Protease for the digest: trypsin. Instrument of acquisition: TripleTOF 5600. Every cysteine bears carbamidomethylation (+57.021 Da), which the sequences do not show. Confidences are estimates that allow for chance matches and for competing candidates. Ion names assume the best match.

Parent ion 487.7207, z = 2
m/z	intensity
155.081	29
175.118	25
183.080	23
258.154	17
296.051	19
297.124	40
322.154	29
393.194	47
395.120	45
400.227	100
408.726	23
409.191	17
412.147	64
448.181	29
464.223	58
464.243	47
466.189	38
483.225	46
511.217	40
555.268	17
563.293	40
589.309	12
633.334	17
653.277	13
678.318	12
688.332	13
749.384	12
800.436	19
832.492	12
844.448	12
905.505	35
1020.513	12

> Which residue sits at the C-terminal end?
Arginine (R).

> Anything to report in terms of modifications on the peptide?
Yes, list cyclisation to pyroglutamate on the N-terminus and oxidation on M8.

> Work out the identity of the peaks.
175.118	y1 +R
322.154	y2 +M[+15.9949]
393.194	y3 +A
464.223	y4 +A
563.293	y5 +V
678.318	y6 +D
297.124	b3 +[-17.0265]-QAN
412.147	b4 +D
511.217	b5 +V
653.277	b7 +AA
258.154	y2-CH4SO
400.227	y4-CH4SO
395.120	b4-NH3
155.081	a2

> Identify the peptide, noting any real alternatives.
[-17.0265]-QANDVAAM[+15.9949]R, probability 99%

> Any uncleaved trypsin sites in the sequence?
The peptide contains none.

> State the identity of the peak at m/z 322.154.
The peak at m/z 322.154 is the ion y2, which here means the last 2 residues (MR), charge 1+.

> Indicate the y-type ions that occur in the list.
y1, y2, y3, y4, y5 and y6.